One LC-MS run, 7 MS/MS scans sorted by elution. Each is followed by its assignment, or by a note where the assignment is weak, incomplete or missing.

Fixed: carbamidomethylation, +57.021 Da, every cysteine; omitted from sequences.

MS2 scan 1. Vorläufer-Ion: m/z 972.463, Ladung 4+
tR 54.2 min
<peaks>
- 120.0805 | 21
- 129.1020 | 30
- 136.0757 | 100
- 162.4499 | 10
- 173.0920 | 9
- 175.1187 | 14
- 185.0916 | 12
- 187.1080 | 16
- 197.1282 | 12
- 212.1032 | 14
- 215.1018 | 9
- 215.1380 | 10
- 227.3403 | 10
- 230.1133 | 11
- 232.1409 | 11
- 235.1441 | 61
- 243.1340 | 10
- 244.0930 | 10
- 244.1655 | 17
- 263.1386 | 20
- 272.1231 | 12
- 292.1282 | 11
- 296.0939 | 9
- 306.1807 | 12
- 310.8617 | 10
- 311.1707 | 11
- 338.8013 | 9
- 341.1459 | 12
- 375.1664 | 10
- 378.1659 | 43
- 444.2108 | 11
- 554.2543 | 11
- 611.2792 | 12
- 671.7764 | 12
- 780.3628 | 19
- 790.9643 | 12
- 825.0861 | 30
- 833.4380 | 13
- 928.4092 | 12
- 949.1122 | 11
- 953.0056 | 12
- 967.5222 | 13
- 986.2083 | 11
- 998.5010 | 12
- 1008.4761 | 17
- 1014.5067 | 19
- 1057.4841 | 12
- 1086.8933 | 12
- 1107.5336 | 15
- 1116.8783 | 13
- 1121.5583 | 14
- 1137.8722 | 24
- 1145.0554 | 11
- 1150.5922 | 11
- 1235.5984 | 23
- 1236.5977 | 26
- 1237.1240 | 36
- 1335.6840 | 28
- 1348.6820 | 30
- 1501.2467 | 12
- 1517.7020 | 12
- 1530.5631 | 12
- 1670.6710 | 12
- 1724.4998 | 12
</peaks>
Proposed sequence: YVDVGATYYFNKNM(+15.99)STYVDYKINLLDDNQFTR (90%)
Peak annotations: 120.0805: immonium F | 136.0757: immonium Y | 175.1187: y1 | 212.1032: int. GAT-H2O | 230.1133: int. GAT | 235.1441: a2 | 263.1386: b2 | 272.1231: int. DVG | 378.1659: b3 | 780.3628: y6 | 1008.4761: y8 | 1121.5583: y9 | 1235.5984: y10 | 1236.5977: y10 isotope | 1348.6820: y11 | 1517.7020: b13-H2O

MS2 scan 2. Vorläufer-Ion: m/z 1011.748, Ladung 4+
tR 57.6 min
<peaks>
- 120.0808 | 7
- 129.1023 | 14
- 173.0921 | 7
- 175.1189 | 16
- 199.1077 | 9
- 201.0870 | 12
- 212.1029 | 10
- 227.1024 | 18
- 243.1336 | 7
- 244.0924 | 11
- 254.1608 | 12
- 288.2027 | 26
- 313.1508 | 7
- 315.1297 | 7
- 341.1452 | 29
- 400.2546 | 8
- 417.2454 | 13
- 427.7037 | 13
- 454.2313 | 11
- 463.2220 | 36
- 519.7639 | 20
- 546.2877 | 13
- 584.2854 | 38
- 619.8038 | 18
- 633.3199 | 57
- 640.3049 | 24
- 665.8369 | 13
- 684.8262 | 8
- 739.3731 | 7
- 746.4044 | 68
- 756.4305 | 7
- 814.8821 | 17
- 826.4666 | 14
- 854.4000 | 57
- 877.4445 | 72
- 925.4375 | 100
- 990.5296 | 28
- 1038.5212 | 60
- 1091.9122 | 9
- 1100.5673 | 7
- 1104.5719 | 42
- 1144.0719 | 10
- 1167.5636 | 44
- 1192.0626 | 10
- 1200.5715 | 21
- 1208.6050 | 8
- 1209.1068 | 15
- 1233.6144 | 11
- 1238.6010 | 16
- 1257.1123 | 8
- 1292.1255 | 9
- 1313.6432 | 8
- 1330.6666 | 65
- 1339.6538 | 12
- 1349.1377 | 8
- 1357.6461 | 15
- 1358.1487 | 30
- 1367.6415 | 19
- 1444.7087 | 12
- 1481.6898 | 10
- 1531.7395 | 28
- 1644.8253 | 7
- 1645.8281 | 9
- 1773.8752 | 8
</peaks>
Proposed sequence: RPPSSDVDAIEAENFESGGALKEISNPENLMLSEELR (99%)
Peak annotations: 120.0808: immonium F | 173.0921: int. EA-CO | 175.1189: y1 | 199.1077: int. PE-CO | 201.0870: int. EA | 212.1029: int. NP | 227.1024: int. PE | 243.1336: int. IE | 244.0924: int. EN | 254.1608: b2 | 288.2027: y2 | 315.1297: int. AEN | 341.1452: int. NPE | 417.2454: y3 | 427.7037: b8++ | 454.2313: int. PENL | 463.2220: b9++ | 519.7639: b10++ | 546.2877: y4 | 584.2854: b11++ | 619.8038: b12++ | 633.3199: y5 | 640.3049: b6 | 665.8369: y11++ | 739.3731: b7 | 746.4044: y6 | 814.8821: b15++ | 854.4000: b8 | 877.4445: y7 | 925.4375: b9 | 990.5296: y8 | 1038.5212: b10 | 1100.5673: y20++ | 1104.5719: y9 | 1167.5636: b11 | 1192.0626: b23-NH3++ | 1200.5715: b23++ | 1208.6050: y22++ | 1209.1068: y22++ isotope | 1233.6144: y10 | 1238.6010: b12 | 1257.1123: b24++ | 1292.1255: b25-NH3++ | 1313.6432: y11-NH3 | 1330.6666: y11 | 1339.6538: a13 | 1349.1377: b26-NH3++ | 1357.6461: b26++ | 1358.1487: b26++ isotope | 1367.6415: b13 | 1444.7087: y12 | 1481.6898: b14 | 1531.7395: y13 | 1644.8253: y14 | 1645.8281: y14 isotope | 1773.8752: y15

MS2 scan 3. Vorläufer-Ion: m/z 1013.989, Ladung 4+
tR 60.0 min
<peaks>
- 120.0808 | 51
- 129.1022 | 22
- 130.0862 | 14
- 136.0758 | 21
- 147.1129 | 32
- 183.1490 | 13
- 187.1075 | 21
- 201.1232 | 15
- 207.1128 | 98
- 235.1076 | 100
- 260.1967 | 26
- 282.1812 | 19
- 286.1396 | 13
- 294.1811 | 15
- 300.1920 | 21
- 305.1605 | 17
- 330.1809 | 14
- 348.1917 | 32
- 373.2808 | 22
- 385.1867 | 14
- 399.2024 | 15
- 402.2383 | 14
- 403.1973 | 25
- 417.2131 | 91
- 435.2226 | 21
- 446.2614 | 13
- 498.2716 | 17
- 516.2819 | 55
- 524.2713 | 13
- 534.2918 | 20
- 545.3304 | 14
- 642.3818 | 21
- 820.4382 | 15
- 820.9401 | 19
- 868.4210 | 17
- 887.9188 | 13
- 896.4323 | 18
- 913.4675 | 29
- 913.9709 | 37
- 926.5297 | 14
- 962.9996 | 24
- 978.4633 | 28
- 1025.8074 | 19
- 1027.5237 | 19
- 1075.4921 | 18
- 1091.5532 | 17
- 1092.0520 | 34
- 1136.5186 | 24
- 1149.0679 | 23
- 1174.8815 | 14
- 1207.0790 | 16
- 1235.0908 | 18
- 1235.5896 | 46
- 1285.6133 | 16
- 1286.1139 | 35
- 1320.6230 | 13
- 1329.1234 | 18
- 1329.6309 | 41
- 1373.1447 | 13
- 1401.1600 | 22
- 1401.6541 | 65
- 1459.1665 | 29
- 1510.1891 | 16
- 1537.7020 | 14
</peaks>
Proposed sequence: SFISVIAGGFGTDGSSTGDDQEVGEHREITAEETAELLK (90%)
Peak annotations: 120.0808: immonium F | 129.1022: y1-H2O | 130.0862: y1-NH3 | 147.1129: y1 | 187.1075: int. SV | 201.1232: int. IS | 207.1128: a2 | 235.1076: b2 | 260.1967: y2 | 282.1812: int. ISV-H2O | 286.1396: int. EVG | 300.1920: int. ISV | 330.1809: b3-H2O | 348.1917: b3 | 373.2808: y3 | 417.2131: b4-H2O | 435.2226: b4 | 516.2819: b5-H2O | 534.2918: b5 | 820.4382: y14++ | 820.9401: y14++ isotope | 913.4675: y16++ | 913.9709: y16++ isotope | 962.9996: y17++ | 1027.5237: y18++ | 1091.5532: y19++ | 1092.0520: y19++ isotope | 1149.0679: y20++ | 1235.0908: y22++ | 1235.5896: y22++ isotope | 1285.6133: y23++ | 1286.1139: y23++ isotope | 1320.6230: y24-NH3++ | 1329.1234: y24++ | 1329.6309: y24++ isotope | 1401.1600: y26++ | 1401.6541: y26++ isotope | 1537.7020: y29++

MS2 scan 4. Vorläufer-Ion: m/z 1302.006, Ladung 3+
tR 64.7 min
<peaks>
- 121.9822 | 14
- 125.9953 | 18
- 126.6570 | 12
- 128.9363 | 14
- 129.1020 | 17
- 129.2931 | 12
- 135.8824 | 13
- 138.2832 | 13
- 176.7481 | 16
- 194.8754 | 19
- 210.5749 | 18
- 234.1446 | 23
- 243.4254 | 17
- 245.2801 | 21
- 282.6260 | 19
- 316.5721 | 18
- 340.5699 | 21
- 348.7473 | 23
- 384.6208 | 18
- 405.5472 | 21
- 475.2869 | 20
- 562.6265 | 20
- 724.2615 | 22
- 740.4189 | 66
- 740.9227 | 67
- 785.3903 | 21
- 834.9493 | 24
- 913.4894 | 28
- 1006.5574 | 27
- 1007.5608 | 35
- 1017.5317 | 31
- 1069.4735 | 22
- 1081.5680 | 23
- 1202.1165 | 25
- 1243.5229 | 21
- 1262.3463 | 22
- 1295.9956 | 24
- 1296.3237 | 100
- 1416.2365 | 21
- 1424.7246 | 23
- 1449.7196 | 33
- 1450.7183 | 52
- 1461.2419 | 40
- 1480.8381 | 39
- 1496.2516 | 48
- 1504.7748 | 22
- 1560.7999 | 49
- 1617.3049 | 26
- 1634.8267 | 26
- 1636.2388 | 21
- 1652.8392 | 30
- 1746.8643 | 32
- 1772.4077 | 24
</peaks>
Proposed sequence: VGSLGWANKAQNFEAVAQYQFDFGLRPSLAYLQSK (60%)
Peak annotations: 129.1020: a2 | 234.1446: y2 | 475.2869: y4 | 740.4189: y13++ | 740.9227: y13++ isotope | 785.3903: b8 | 913.4894: b9 | 1006.5574: y9 | 1295.9956: precursor-H2O+++ | 1296.3237: precursor-NH3+++ | 1449.7196: b26++ | 1496.2516: y26++ | 1652.8392: y29++

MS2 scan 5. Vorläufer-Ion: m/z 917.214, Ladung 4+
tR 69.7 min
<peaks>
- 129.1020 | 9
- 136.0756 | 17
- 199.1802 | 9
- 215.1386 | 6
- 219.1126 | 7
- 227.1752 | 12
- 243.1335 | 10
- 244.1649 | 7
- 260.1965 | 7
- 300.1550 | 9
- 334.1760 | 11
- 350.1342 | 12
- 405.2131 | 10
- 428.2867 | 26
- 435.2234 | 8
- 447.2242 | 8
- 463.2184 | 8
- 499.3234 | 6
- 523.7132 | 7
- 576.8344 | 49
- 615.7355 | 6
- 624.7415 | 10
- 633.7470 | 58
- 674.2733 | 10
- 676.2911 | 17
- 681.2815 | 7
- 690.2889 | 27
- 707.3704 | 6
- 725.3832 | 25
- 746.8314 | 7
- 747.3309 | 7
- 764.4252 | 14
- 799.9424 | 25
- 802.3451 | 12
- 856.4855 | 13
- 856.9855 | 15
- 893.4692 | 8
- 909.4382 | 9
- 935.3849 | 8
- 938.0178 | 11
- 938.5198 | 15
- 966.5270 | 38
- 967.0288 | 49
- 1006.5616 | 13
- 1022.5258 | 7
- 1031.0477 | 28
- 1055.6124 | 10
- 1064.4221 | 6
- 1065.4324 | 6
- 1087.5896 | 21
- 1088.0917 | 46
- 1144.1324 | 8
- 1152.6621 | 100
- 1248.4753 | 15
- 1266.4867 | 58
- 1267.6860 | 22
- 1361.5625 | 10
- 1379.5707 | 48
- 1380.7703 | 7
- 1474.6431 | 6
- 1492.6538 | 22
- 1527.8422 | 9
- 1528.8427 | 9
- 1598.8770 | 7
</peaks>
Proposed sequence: EGDYQRADESDLILEGYIAFLDPPKETTAPALK (99%)
Peak annotations: 129.1020: y1-H2O | 136.0756: immonium Y | 199.1802: int. LI-CO | 215.1386: int. LE-CO | 219.1126: int. AF | 227.1752: int. LI | 243.1335: int. LE | 260.1965: y2 | 300.1550: int. LEG | 334.1760: int. GYI | 350.1342: int. EGY | 405.2131: int. GYIA | 428.2867: y4 | 447.2242: int. AFLD | 463.2184: int. LEGY | 499.3234: y5 | 523.7132: b9-H2O++ | 576.8344: y11++ | 624.7415: b11-H2O++ | 633.7470: b11++ | 681.2815: b12-H2O++ | 690.2889: b12++ | 746.8314: b13++ | 747.3309: b13++ isotope | 764.4252: y14++ | 799.9424: y15++ | 802.3451: b7-H2O | 856.4855: y16++ | 856.9855: y16++ isotope | 935.3849: b8 | 938.0178: y17++ | 938.5198: y17++ isotope | 966.5270: y18++ | 967.0288: y18++ isotope | 1022.5258: y19-NH3++ | 1031.0477: y19++ | 1055.6124: y10 | 1064.4221: b9 | 1065.4324: b9 isotope | 1087.5896: y20++ | 1088.0917: y20++ isotope | 1144.1324: y21++ | 1152.6621: y11 | 1248.4753: b11-H2O | 1266.4867: b11 | 1267.6860: y12 | 1361.5625: b12-H2O | 1379.5707: b12 | 1380.7703: y13 | 1474.6431: b13-H2O | 1492.6538: b13 | 1527.8422: y14 | 1528.8427: y14 isotope | 1598.8770: y15

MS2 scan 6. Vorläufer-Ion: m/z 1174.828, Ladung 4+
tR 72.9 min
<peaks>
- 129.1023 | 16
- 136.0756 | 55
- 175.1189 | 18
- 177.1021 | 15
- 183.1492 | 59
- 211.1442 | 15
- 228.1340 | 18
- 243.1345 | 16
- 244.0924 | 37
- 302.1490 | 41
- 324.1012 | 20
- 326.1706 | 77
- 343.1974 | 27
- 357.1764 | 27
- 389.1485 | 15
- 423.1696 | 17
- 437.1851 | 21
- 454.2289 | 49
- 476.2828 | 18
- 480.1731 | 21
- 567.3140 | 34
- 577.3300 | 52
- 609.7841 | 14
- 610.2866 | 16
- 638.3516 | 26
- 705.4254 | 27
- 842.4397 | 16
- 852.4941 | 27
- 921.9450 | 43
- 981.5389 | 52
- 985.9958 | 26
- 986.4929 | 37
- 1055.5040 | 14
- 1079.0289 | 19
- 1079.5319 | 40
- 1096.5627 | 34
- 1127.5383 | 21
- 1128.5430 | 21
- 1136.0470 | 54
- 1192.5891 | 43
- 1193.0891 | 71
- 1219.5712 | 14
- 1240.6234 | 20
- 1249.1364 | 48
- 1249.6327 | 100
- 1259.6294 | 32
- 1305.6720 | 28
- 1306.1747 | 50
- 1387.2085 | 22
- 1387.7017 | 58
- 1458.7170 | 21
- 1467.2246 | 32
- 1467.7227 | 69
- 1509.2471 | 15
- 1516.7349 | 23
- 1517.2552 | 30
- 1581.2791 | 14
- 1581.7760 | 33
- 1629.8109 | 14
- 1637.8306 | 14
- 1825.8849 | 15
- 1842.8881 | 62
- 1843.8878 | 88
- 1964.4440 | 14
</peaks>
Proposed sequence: GFPIDQLATDSNYLEVCYILLNGEKPTQEQYDEFKTTVTR (99%)
Peak annotations: 136.0756: immonium Y | 175.1189: y1 | 177.1021: a2 | 183.1492: int. PI-CO | 211.1442: int. PI | 228.1340: int. LN | 243.1345: int. LE | 244.0924: int. DQ | 302.1490: b3 | 324.1012: int. CY | 326.1706: int. PID | 357.1764: int. IDQ | 389.1485: int. EVC | 423.1696: int. VCY | 437.1851: int. CYI | 454.2289: int. PIDQ | 476.2828: y4 | 480.1731: int. DSNY | 567.3140: int. PIDQL | 577.3300: y5 | 638.3516: int. PIDQLA | 705.4254: y6 | 842.4397: b8 | 852.4941: y7 | 921.9450: y15++ | 981.5389: y8 | 985.9958: y16++ | 986.4929: y16++ isotope | 1079.0289: y18++ | 1079.5319: y9-NH3 | 1096.5627: y9 | 1127.5383: b11-H2O | 1128.5430: b11-H2O isotope | 1136.0470: y19++ | 1192.5891: y20++ | 1193.0891: y20++ isotope | 1240.6234: y21-NH3++ | 1249.1364: y21++ | 1249.6327: y21++ isotope | 1259.6294: y10 | 1305.6720: y22++ | 1306.1747: y22++ isotope | 1387.2085: y23++ | 1387.7017: y23++ isotope | 1458.7170: y24-NH3++ | 1467.2246: y24++ | 1467.7227: b26-NH3++ | 1516.7349: y12 | 1581.2791: y26++ | 1581.7760: b28-H2O++ | 1637.8306: y27++ | 1842.8881: y15 | 1843.8878: y15 isotope

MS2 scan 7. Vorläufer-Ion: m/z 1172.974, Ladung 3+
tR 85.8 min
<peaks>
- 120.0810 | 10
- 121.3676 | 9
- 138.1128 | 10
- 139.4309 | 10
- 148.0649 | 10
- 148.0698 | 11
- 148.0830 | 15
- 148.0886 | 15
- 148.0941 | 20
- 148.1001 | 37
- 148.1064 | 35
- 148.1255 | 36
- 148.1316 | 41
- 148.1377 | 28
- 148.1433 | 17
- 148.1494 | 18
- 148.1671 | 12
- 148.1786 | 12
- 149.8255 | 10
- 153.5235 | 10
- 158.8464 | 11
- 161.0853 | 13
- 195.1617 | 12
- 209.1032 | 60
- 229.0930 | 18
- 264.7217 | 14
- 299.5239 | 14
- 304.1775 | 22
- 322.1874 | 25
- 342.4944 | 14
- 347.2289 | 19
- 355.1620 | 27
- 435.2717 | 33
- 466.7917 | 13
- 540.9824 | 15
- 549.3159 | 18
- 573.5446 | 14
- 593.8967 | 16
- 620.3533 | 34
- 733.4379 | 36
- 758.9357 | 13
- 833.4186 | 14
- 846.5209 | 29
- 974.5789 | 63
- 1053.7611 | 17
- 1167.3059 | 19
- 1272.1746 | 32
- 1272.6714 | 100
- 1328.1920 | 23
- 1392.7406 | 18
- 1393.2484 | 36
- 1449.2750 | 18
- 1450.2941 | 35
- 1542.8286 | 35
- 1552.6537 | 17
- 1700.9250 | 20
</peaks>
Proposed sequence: HALLNAILQPEQFVEIGESLANKLGIAQGDTVK (90%)
Peak annotations: 120.0810: immonium F | 209.1032: b2 | 304.1775: b3-H2O | 322.1874: b3 | 347.2289: y3 | 355.1620: int. QPE | 435.2717: b4 | 549.3159: b5 | 620.3533: b6 | 733.4379: b7 | 846.5209: b8 | 974.5789: b9 | 1167.3059: precursor-NH3+++ | 1272.1746: y24++ | 1392.7406: y26++ | 1393.2484: y26++ isotope | 1449.2750: y27++ | 1700.9250: y17

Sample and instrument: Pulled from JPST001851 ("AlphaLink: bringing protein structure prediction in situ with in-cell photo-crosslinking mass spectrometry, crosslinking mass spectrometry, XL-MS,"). The biological material was derived from Escherichia coli. Sample details: run type: fraction series; strain: K12; material: cells; treatment: photo-leucine labelling and in-cell UV crosslinking; dose: 0.75 mM photo-leucine; time: 22 h growth; medium: M9 minimal medium with 0.2% glucose; extract: membrane fraction, crosslinked peptides enriched by SCX and SEC; fraction: SCX18_SEC6. Protease used: trypsin. Instrument: Orbitrap Fusion Lumos.